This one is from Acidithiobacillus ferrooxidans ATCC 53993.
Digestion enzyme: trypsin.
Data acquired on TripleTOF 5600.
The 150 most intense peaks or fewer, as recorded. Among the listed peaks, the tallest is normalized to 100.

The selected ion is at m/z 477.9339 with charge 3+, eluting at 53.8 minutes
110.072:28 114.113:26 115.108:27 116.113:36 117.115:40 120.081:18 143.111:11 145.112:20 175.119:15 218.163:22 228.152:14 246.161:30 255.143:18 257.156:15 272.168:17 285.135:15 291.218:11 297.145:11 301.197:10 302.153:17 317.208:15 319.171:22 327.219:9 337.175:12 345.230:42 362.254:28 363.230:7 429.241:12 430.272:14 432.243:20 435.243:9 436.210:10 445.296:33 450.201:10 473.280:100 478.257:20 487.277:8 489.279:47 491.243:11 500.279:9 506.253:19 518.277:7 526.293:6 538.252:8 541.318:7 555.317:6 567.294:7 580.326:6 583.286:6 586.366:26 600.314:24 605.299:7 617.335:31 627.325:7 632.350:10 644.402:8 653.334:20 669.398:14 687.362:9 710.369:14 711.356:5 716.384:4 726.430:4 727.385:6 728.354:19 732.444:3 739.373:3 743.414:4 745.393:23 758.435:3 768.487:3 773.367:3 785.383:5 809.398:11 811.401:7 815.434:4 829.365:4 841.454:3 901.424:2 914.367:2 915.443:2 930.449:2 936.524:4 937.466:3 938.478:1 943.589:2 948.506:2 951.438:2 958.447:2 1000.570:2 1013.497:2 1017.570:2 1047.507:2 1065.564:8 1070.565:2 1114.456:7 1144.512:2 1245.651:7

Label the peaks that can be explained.
  175.119 y1 +R
  319.171 y3 +SG
  489.279 y5 +GI
  617.335 y6 +Q
  745.393 y7 +Q
  246.161 b1 +[iTRAQ4plex]-T
  345.230 b2 +V
  473.280 b3 +Q
  586.366 b4 +I
  1000.570 b8
  600.314 y6-NH3
  727.385 y7-H2O
  728.354 y7-NH3
  1070.565 y10-NH3
  327.219 b2-H2O
  669.398 b5-H2O
  218.163 a1
  445.296 a3
  114.113 tag reporter
  115.108 tag reporter
  116.113 tag reporter
  117.115 tag reporter

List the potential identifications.
1. [iTRAQ4plex]-TVQITQQGISGR (confidence 99%)

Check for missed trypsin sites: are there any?
Zero.

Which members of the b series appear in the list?
b1, b2, b3, b4 and b8.